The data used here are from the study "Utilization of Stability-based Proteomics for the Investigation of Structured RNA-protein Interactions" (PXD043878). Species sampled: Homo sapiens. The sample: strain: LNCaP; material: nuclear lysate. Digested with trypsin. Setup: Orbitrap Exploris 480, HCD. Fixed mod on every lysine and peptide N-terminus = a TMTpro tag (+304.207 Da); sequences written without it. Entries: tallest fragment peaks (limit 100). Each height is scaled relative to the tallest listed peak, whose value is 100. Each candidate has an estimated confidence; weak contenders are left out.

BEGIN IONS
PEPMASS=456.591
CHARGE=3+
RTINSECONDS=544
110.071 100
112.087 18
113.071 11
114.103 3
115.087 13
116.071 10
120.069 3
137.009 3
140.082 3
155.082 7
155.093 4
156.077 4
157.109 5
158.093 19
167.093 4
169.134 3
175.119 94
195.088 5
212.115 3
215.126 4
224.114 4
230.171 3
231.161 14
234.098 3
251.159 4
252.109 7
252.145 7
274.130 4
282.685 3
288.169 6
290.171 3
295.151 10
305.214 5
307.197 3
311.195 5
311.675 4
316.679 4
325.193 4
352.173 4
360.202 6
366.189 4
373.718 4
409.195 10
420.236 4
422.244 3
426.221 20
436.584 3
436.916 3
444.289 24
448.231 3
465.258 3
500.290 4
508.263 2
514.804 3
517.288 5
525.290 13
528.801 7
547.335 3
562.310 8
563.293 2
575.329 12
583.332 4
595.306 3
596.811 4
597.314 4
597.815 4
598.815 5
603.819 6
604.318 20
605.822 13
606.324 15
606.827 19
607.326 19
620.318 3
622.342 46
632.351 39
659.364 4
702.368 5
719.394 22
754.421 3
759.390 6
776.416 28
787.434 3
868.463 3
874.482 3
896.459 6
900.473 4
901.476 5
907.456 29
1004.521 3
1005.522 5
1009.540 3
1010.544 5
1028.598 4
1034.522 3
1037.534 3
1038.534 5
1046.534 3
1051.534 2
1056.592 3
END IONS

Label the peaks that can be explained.
ion	m/z
y1+	175.119
y4+	426.221
y5+	525.290
y6+	622.342
y6++	311.675
y7+	719.394
y7++	360.202
y8+	776.416
y9+	907.456
b1++	231.161
b3++	325.193
b4++	373.718
b5++	422.244
b7++	500.290
b8+	1056.592
b8++	528.801
y1-H2O+	157.109
y1-NH3+	158.093
y2-NH3+	295.151
y3-NH3+	352.173
y4-NH3+	409.195
y5-NH3+	508.263
y7-NH3+	702.368
y8-NH3+	759.390
b2-NH3+	575.329
b2-NH3++	288.169
b3-NH3+	632.351
b3-NH3++	316.679
a8+	1028.598
internal GP	155.082
internal GH-CO	167.093
internal GH	195.088
internal GGH	252.109
internal PVGGH	448.231
immonium H	110.071
immonium R-NH3	112.087
whole tag	305.214

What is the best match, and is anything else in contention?
RMGPPVGGHR (confidence 99%)

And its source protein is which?
Heterogeneous nuclear ribonucleoprotein L (HNRNPL, P14866), residues 344 to 353.

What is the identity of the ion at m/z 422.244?
m/z 422.244: b5++, the first 5 residues (RMGPP), charge 2+.

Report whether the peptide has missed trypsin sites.
1, after R1.

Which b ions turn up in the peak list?
b1, b3, b4, b5, b7 and b8.